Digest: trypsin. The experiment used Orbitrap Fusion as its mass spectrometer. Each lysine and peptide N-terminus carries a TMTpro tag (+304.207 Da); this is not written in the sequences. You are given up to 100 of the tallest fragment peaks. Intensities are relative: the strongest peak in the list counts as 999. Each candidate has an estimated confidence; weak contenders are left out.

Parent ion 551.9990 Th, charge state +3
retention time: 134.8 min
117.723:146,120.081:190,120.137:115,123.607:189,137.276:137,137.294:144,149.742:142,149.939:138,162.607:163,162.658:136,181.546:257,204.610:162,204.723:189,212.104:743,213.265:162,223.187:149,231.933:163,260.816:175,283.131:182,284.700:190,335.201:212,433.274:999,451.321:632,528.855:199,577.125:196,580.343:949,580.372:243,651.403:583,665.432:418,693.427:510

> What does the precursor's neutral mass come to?
The calculation (m/z − 1.00728) × 3 returns 1652.975 Da.

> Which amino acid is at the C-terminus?
The residue is lysine (K).

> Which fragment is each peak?
| m/z | ion |
|---|---|
| 451.321 | y1 +K |
| 651.403 | y3 +AE |
| 433.274 | b1 +Q |
| 580.343 | b2 +F |
| 693.427 | b3 +I |
| 665.432 | a3 |
| 212.104 | int PN |
| 120.081 | Imm-F |

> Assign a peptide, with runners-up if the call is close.
QFIPNVAEK
Conf.: 99%
Alternatives: nothing close

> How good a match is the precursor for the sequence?
The theoretical m/z is 551.9988, which gives an error of +0.3 ppm.